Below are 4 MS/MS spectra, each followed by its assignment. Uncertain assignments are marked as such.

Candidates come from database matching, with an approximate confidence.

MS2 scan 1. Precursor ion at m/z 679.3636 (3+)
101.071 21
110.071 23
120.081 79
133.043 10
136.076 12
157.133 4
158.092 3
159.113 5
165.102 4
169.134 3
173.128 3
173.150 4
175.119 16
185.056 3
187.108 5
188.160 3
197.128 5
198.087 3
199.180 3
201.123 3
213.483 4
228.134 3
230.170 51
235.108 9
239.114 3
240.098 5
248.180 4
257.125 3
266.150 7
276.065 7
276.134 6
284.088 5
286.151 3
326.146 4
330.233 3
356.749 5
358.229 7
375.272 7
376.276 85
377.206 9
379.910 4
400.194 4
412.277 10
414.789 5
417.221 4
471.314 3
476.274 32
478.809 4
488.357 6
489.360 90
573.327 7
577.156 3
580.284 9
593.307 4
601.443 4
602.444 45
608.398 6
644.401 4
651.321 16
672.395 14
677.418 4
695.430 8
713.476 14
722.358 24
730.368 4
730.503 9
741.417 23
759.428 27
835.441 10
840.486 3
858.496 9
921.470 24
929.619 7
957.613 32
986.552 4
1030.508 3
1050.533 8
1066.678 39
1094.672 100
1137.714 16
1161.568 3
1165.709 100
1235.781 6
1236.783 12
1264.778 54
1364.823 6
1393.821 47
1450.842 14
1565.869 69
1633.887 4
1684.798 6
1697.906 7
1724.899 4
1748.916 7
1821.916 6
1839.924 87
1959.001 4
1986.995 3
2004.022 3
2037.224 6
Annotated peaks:
y1: 175.119
y3: 417.221
y4: 580.284
y5: 651.321
y6: 722.358
y7: 835.441
y9: 1050.533
b1: 377.206
b2: 476.274
b3: 573.327
b4: 672.395
b5: 759.428
b6: 858.496
b7: 986.552
y1-NH3: 158.092
y2-NH3: 286.151
y3-NH3: 400.194
y10-NH3: 1161.568
b2-CH4SO: 412.277
b4-CH4SO: 608.398
b5-CH4SO: 695.430
b5-H2O: 741.417
b6-H2O: 840.486
a4: 644.401
imm. Q: 101.071
imm. Y: 136.076
intact tag: 230.170
Peptide: (tmt)-M(ox)VPVSVQQSLAAYNQR (0.99)
Molecular formula: C85[13C]4H147N24[15N]O27S
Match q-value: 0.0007
Source protein: Programmed cell death 6-interacting protein (PDCD6IP, Q8WUM4)
Measured neutral mass: 2035.069 Da

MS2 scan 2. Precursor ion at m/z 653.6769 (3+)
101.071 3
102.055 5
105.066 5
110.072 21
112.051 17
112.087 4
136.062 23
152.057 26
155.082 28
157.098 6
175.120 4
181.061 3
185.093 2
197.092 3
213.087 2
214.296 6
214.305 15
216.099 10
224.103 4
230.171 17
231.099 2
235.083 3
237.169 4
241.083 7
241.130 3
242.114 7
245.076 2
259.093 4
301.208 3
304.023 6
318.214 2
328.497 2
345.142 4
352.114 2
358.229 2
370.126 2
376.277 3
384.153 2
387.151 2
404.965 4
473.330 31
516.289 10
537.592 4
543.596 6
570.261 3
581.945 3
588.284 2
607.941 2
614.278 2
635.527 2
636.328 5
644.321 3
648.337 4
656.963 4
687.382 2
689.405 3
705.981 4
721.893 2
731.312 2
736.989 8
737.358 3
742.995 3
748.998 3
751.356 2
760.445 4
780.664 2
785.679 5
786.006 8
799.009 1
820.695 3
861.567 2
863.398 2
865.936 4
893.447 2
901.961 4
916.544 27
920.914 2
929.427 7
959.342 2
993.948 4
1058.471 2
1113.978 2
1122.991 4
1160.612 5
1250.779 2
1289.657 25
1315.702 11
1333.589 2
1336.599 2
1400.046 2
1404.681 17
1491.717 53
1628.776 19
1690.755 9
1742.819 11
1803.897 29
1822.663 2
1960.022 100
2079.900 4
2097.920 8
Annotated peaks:
y1: 175.120
y8: 588.284
y14: 1315.702
b1: 301.208
b2: 358.229
b6: 644.321
b13++: 721.893
imm. R-NH3: 112.087
intact tag: 230.171
Peptide: (tmt)-AGGGGDAGK(tmt)GNAAGGGGGGR (0.50)
Measured neutral mass: 1958.009 Da

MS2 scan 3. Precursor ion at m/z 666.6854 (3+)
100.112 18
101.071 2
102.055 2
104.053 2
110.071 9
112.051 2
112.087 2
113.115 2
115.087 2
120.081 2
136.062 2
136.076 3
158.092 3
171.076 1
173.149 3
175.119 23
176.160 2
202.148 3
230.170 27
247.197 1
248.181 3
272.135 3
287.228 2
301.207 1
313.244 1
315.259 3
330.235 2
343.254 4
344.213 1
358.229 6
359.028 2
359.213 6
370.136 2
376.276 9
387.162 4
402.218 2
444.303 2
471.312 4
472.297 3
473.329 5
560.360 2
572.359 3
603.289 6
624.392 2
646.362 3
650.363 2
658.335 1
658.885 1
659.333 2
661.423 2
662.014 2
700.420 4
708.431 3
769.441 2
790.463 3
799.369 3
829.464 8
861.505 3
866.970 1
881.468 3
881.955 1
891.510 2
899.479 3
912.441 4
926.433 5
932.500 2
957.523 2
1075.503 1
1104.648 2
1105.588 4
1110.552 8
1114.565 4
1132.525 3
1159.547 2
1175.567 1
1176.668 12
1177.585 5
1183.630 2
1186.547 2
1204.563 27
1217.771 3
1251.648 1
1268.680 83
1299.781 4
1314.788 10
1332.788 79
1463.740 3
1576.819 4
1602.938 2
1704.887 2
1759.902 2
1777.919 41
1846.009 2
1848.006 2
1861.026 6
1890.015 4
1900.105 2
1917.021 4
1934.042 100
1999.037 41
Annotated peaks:
y1: 175.119
y3: 661.423
y4: 790.463
y5: 891.510
b1: 358.229
b2: 471.312
b3: 572.359
b4: 700.420
b5: 829.464
y1-NH3: 158.092
y7-CH4SO: 1105.588
y10-CH4SO: 1463.740
y11-CH4SO: 1576.819
a1: 330.235
imm. Q: 101.071
imm. E: 102.055
imm. M: 104.053
imm. R-NH3: 112.087
intact tag: 230.170
Peptide: (tmt)-QLTQEMM(ox)TEK(tmt)ER (0.45); alternatively (tmt)-QLTQEM(ox)MTEK(tmt)ER (0.45)
Source protein: Kinectin (KTN1, Q86UP2)
Measured neutral mass: 1997.034 Da

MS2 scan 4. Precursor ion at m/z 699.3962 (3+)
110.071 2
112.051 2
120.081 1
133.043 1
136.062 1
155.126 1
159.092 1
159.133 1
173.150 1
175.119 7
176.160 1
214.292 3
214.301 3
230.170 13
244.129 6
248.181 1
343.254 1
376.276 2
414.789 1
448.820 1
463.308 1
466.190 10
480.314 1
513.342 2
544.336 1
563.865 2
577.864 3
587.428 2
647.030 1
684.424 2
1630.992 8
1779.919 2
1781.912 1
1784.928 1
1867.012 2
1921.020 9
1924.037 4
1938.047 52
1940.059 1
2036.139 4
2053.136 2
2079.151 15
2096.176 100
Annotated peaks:
y1: 175.119
y3: 466.190
b1: 587.428
b3++: 414.789
b8: 1630.992
precursor: 2096.176
imm. C(cam): 133.043
intact tag: 230.170
Peptide: (tmt)-K(tmt)LQAQMK(tmt)DC(cam)MR (0.90)
Molecular formula: C80[13C]12H161N22[15N]3O23S3
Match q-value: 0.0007
Source protein: Myosin-9 (MYH9, P35579)
Measured neutral mass: 2095.167 Da

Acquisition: The sample was taken from Homo sapiens. Digest: trypsin. The data come from Q Exactive HF-X. Fragment peaks have been charge-reduced to 1+ wherever their charge could be determined.